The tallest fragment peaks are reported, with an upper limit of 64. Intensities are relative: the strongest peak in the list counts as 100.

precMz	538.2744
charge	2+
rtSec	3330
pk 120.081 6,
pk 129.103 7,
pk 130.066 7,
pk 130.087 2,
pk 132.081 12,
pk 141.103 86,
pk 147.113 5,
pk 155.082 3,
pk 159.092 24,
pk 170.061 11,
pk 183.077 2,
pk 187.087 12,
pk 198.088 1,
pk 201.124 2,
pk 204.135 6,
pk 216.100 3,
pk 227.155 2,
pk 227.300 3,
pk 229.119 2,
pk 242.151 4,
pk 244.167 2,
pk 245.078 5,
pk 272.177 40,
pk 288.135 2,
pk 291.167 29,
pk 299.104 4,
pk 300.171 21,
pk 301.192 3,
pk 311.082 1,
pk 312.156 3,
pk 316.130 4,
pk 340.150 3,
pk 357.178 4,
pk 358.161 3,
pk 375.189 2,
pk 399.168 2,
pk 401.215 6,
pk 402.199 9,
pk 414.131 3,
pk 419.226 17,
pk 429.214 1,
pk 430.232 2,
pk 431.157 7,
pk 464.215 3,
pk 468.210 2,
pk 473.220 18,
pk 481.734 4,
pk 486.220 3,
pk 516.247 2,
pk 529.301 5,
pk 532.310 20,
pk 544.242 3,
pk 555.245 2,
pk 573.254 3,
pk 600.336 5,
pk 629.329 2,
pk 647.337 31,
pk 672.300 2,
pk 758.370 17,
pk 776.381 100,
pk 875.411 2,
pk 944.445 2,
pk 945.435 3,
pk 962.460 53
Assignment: IWEDIQSGK
How sure: 99%
PTMs: none | Elemental formula: C48H74N12O16 | Theoretical neutral mass: 1074.5346 Da | Explained intensity: 71% | Bonds covered: 8 of 8 | Measured neutral mass: 1074.534 Da | Order not fixed by the main ion series: none
Fragment matches: 147.113: y1 | 204.135: y2 | 291.167: y3 | 419.226: y4 | 532.310: y5 | 647.337: y6 | 776.381: y7 | 962.460: y8 | 481.734: y8++ | 300.171: b2 | 429.214: b3 | 544.242: b4 | 129.103: y1-H2O | 130.087: y1-NH3 | 402.199: y4-NH3 | 629.329: y6-H2O | 758.370: y7-H2O | 944.445: y8-H2O | 945.435: y8-NH3 | 473.220: y8-NH3++ | 272.177: a2 | 401.215: a3 | 516.247: a4 | 198.088: internal QS-H2O | 201.124: internal DI-CO | 216.100: internal QS | 229.119: internal DI | 242.151: internal IQ | 245.078: internal ED | 288.135: internal WE-CO | 316.130: internal WE | 340.150: internal EDI-H2O | 357.178: internal DIQ | 358.161: internal EDI | 431.157: internal WED | 486.220: internal EDIQ | 159.092: Imm-W

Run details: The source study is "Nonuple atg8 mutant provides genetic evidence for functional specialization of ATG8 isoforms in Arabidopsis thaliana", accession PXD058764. The sample originates from Arabidopsis thaliana. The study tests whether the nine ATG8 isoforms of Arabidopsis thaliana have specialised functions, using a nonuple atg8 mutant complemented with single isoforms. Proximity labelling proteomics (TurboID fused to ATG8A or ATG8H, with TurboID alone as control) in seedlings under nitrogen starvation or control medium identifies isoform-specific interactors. Conditions of this sample: strain: Col-0; material: seedlings, 7-day-old; extract: streptavidin pull-down of biotinylated proteins, on-bead trypsin digest. Digestion of the proteins employed trypsin. Spectra from Orbitrap Exploris 480, fragmentation method HCD.